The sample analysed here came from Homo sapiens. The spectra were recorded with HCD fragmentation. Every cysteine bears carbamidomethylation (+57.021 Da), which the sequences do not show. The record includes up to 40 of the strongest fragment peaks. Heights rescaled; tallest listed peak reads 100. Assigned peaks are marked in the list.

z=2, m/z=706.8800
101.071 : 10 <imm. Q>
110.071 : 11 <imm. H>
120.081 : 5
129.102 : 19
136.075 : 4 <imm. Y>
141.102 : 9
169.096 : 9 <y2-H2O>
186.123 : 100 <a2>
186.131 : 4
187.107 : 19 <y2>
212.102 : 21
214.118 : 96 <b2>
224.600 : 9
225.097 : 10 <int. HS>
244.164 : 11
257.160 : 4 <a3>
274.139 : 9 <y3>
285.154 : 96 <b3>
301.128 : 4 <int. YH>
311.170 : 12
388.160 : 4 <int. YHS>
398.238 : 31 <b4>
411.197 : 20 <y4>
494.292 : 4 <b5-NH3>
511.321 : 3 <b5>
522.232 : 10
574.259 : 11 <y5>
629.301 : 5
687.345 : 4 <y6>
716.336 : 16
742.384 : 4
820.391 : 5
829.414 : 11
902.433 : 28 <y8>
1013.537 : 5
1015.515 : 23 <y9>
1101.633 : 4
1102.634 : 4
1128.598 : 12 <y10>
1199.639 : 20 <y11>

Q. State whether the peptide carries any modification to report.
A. No.

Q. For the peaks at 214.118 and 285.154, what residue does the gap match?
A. The interval measures 71.036 and matches alanine (A), residue mass 71.037.

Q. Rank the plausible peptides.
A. NVALLSQLYHSPA 0.99

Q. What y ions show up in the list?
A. y2, y3, y4, y5, y6, y8, y9, y10 and y11.

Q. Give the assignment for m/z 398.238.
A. Identity of m/z 398.238: b4 - the first 4 residues (NVAL), charge 1+.

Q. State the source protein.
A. ELAV-like protein 1 (ELAVL1, Q15717), residues 192 to 204.

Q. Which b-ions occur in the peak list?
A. b2, b3, b4 and b5.